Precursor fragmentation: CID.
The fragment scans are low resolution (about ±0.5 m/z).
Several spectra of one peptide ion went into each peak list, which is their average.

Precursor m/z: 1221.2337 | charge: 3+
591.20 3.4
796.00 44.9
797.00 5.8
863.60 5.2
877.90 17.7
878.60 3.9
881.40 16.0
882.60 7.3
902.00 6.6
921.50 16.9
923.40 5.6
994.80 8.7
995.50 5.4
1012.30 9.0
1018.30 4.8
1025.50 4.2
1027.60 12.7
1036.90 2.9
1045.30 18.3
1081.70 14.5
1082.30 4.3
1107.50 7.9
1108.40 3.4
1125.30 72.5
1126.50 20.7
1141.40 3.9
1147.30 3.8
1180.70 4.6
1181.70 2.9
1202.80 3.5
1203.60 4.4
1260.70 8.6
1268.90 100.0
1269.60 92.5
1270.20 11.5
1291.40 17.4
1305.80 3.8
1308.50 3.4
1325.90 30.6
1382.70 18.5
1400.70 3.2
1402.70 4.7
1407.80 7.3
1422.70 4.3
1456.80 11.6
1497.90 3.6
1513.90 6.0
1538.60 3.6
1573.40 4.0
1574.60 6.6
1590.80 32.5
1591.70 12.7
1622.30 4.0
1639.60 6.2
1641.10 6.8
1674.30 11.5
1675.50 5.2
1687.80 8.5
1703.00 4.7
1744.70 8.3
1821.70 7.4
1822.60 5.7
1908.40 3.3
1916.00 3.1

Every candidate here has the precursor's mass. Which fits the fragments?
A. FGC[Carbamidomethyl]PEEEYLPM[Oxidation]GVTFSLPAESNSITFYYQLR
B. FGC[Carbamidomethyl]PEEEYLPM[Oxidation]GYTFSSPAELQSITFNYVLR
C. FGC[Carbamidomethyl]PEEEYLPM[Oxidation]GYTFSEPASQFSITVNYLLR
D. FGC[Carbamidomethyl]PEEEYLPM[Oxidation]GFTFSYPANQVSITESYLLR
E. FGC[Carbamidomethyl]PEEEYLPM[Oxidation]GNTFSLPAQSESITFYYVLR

FGC[Carbamidomethyl]PEEEYLPM[Oxidation]GFTFSYPANQVSITESYLLR, labeled D. Series b and y, matched ions: 9 for A, 8 for B, 8 for C, 20 for D and 7 for E.

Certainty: 0.99
Explained peaks:
b5: 591.20
y14^2+: 796.00
y15^2+: 877.90
y7: 881.40
y7 iso1: 882.60
y17^2+: 994.80
b8: 1012.30
b17-18^2+: 1027.60
y18^2+: 1045.30
y9: 1081.70
b9-18: 1107.50
b9-18 iso1: 1108.40
b9: 1125.30
b9 iso1: 1126.50
y20^2+: 1147.30
y10: 1180.70
y10 iso1: 1181.70
y22^2+: 1268.90
b22^2+: 1291.40
y11: 1308.50
y23^2+: 1325.90
y12: 1422.70
b13: 1573.40
y14: 1590.80
y14 iso1: 1591.70
b28-18^2+: 1622.30
b29^2+: 1687.80
b30^2+: 1744.70
b15: 1821.70
b15 iso1: 1822.60